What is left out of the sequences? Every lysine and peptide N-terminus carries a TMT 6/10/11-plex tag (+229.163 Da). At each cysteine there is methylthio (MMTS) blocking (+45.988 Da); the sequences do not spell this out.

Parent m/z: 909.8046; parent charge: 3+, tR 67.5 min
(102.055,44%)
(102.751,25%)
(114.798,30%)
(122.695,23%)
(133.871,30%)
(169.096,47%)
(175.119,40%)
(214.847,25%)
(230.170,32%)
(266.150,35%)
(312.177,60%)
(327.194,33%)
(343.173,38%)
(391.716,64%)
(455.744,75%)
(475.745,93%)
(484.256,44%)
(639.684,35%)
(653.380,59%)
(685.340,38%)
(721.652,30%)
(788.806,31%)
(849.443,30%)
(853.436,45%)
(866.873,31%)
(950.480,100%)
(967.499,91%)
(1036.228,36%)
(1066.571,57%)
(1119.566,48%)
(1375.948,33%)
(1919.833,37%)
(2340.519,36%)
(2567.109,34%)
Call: TPPGAEAGGVILDDSPAPPAPFEHR
Estimated confidence: 0.90
Modifications: only the fixed ones
Calculated mass: 2726.3867 Da
Bond coverage: 8 of 24
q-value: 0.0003
Neutral mass: 2726.392 Da
Residues whose order the peaks leave open: T1-A5, E6-G9, I11-A17, P19-A20, P21-E23
Peak assignments:
ion	m/z
y1 +R	175.119
y2 +H	312.177
y5 +PFE	685.340
y5^2	343.173
y7 +PA	853.436
y8 +P	950.480
y8^2	475.745
b5	653.380
b9	967.499
b10 +V	1066.571
int(PA)	169.096
int(PAP)	266.150
imm E	102.055
cleaved tag	230.170

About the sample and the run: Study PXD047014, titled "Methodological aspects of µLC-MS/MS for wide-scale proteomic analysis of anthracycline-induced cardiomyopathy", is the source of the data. Sample source (organism): Oryctolagus cuniculus. Experimental condition: strain: New Zealand White; material: left ventricular myocardium; tmt channels: daunorubicin-treated and saline control, 3 animals each. Proteins were subjected to digestion with trypsin. Instrument = Q Exactive; fragmentation = HCD.